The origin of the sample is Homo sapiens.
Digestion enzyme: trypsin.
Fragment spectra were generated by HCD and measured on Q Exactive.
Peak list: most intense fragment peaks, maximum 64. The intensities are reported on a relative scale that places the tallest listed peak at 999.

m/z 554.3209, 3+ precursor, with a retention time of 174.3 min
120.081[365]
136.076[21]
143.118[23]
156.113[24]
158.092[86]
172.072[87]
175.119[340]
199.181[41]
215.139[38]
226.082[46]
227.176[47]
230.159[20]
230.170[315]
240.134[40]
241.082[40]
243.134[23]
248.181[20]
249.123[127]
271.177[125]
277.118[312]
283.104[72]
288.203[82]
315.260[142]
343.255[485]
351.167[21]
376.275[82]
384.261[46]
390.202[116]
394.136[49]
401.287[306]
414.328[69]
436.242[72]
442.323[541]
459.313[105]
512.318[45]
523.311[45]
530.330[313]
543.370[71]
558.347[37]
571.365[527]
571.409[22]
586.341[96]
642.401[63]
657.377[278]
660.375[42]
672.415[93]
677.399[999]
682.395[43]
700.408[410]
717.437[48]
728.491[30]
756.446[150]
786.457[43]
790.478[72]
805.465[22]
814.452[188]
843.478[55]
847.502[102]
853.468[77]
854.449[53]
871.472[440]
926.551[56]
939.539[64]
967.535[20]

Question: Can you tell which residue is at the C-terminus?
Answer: R = arginine.

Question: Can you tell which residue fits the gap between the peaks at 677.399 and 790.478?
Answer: The match is leucine or isoleucine (L/I): gap 113.079, residue mass 113.084.

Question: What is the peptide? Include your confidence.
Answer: (+229.16)-LVEENGIFELLR
Posterior probability: 99%
Alternative assignments: none in contention

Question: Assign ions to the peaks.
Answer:
| m/z | ion |
|---|---|
| 120.08 | F immonium |
| 158.09 | y1-17 |
| 172.07 | int. NG |
| 175.12 | y1 |
| 199.18 | int. LL-28 |
| 215.14 | int. EL-28 |
| 227.18 | int. LL |
| 230.17 | intact tag |
| 243.13 | int. EL |
| 249.12 | int. FE-28 |
| 271.18 | y2-17 |
| 277.12 | int. FE |
| 288.20 | y2 |
| 315.26 | a1 |
| 343.26 | b1 |
| 384.26 | y3-17 |
| 390.20 | int. IFE |
| 401.29 | y3 |
| 414.33 | a2 |
| 442.32 | b2 |
| 512.32 | y4-18 |
| 530.33 | y4 |
| 543.37 | a3 |
| 571.37 | b3 |
| 660.38 | y5-17 |
| 672.42 | a4 |
| 677.40 | y5 |
| 682.40 | b4-18 |
| 700.41 | b4 |
| 786.46 | a5 |
| 790.48 | y6 |
| 814.45 | b5 |
| 843.48 | a6 |
| 847.50 | y7 |
| 853.47 | b6-18 |
| 854.45 | b6-17 |
| 871.47 | b6 |
| 967.54 | b7-17 |

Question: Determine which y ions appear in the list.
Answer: y1, y2, y3, y4, y5, y6 and y7.

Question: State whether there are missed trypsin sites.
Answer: None were missed.